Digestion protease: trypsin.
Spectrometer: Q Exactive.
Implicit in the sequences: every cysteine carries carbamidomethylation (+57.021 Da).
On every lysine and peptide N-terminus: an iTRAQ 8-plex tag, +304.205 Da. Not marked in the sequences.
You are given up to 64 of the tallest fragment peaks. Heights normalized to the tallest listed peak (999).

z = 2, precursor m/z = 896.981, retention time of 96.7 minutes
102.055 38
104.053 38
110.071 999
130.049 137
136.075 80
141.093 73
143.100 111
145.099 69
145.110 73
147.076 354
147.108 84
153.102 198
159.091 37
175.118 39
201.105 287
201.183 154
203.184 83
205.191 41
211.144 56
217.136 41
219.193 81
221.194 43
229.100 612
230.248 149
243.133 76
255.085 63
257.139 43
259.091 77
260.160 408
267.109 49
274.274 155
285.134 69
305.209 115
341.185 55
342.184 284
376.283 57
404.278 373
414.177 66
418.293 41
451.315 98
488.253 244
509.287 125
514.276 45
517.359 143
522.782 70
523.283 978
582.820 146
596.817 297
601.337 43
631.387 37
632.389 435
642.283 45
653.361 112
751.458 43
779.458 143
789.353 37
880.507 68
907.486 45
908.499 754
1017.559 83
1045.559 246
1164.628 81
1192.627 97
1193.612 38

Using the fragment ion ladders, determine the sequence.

The 2+ precursor ion, m/z 896.981, has neutral mass 1791.947 Da.

Series: y; read from: C-terminus; start: water plus a proton (19.018):
y1 147.076: +128.058 = Q
y2 260.160: +113.084 = L/I
y4 488.253: +228.093 = maybe D + L/I, or E + V, or M + P, or N + N; order not shown
y5 601.337: +113.084 = L/I
Remaining mass between the last y ion and MH+: 1191.62 = a stretch of undetermined residues

Starting from a proton (1.007), the b series reads from the N-terminus:
b1 404.278: +403.271 = V with the terminal +304.21
b2 517.359: +113.081 = L/I
b3 632.389: +115.030 = D
b4 779.458: +147.069 = F
b5 908.499: +129.041 = E
b6 1045.559: +137.060 = H
b7 1192.627: +147.068 = F

The steps fix VLDFEHFL[gap 228.093]LQ, where a mass stands for residues that they leave open. Read L as L or I.

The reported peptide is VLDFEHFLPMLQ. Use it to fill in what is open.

PM accounts for the 228.093 gap (calc. 228.093).
The whole peptide comes to 1791.954 Da, against 1791.947 measured.

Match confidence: very high
Peak assignments:
147.076	y1
260.160	y2
488.253	y4
601.337	y5
404.278	b1
517.359	b2
632.389	b3
779.458	b4
908.499	b5
1045.559	b6
523.283	b6^2+
1192.627	b7
596.817	b7^2+
653.361	b8^2+
130.049	y1-17
243.133	y2-17
514.276	b6-18^2+
376.283	a1
880.507	a5
1017.559	a6
1164.628	a7
201.105	internal PM-28
211.144	internal LP
229.100	internal PM
257.139	internal HF-28
267.109	internal EH
285.134	internal HF
342.184	internal LPM
414.177	internal FEH
102.055	Imm-E
104.053	Imm-M
110.071	Imm-H
305.209	cleaved tag